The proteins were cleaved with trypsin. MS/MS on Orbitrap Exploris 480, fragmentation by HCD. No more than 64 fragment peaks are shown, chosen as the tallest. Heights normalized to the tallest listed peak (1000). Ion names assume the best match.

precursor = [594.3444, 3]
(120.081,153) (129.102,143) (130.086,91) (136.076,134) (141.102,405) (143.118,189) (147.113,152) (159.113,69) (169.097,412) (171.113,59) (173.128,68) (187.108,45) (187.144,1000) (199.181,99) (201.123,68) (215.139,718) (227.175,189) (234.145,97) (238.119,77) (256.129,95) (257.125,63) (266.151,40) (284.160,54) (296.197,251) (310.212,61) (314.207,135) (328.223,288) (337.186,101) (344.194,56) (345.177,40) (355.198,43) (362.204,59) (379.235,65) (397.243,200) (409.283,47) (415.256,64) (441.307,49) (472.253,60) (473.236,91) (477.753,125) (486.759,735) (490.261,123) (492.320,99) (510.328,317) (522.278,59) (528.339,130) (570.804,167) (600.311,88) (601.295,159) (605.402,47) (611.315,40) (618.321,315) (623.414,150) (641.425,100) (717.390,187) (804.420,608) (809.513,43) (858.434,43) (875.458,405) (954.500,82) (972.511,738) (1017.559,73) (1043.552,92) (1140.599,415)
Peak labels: {"147.113": "y1 +K", "234.145": "y2 +S", "362.204": "y3 +Q", "490.261": "y4 +Q", "618.321": "y5 +Q", "717.390": "y6 +V", "804.420": "y7 +S", "875.458": "y8 +A", "972.511": "y9 +P", "486.759": "y9++", "1043.552": "y10 +A", "522.278": "y10++", "1140.599": "y11 +P", "570.804": "y11++", "215.139": "b2 +TL", "328.223": "b3 +L", "441.307": "b4 +L", "528.339": "b5 +S", "641.425": "b6 +L", "809.513": "b8 +PA", "129.102": "y1-H2O", "130.086": "y1-NH3", "344.194": "y3-H2O", "345.177": "y3-NH3", "472.253": "y4-H2O", "473.236": "y4-NH3", "600.311": "y5-H2O", "601.295": "y5-NH3", "858.434": "y8-NH3", "954.500": "y9-H2O", "477.753": "y9-H2O++", "310.212": "b3-H2O", "510.328": "b5-H2O", "623.414": "b6-H2O", "187.144": "a2", "141.102": "internal PA-CO", "159.113": "internal SV-CO", "169.097": "internal PA", "173.128": "internal LS-CO", "187.108": "internal SV", "199.181": "internal LL-CO", "201.123": "internal LS", "227.175": "internal LL", "238.119": "internal PAS-H2O", "256.129": "internal PAS", "257.125": "internal QQ", "266.151": "internal PAP", "296.197": "internal LLS-H2O", "314.207": "internal LLS", "337.186": "internal PAPA", "355.198": "internal PASV", "379.235": "internal LPAP", "611.315": "internal PASVQQ"}
Candidate peptides:
  TLLLSLPAPASVQQQSK, probability 99%
Error: +1.1 ppm
Intensity explained: 90%